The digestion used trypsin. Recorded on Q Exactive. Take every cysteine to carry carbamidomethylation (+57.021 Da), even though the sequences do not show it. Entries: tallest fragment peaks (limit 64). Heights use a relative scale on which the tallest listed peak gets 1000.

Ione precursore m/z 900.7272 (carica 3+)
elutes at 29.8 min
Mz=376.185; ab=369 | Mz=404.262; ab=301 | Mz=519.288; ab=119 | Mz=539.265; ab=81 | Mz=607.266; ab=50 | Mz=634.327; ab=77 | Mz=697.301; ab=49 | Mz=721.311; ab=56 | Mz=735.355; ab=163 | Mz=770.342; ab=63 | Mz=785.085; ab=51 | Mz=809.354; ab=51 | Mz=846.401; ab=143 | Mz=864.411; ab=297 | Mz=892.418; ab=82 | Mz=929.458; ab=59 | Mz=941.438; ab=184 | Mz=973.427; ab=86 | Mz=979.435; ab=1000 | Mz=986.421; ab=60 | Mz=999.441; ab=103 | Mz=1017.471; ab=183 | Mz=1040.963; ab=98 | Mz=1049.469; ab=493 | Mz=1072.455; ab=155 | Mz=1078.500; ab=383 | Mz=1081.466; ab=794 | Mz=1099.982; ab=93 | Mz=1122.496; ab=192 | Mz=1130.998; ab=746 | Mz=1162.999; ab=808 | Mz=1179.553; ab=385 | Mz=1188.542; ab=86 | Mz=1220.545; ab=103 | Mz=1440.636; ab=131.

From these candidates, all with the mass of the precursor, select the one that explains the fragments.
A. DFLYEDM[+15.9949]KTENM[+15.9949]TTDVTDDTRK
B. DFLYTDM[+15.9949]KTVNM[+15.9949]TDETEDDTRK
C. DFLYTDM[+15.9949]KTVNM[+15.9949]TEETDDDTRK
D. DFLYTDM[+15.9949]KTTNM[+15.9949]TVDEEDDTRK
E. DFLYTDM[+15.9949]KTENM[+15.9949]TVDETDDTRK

Answer: E, DFLYTDM[+15.9949]KTENM[+15.9949]TVDETDDTRK.

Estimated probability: 0.99
Interpreted peaks:
979.435	y8
1162.999	y19++
1081.466	y18++
1130.998	y19-CH4SO++
1049.469	y18-CH4SO++
1179.553	y10
1078.500	y9
376.185	b3
404.262	y3
864.411	y7
735.355	y6
1072.455	y18-H2O++
846.401	y7-H2O
1440.636	y12
519.288	y4
973.427	y16++
634.327	y5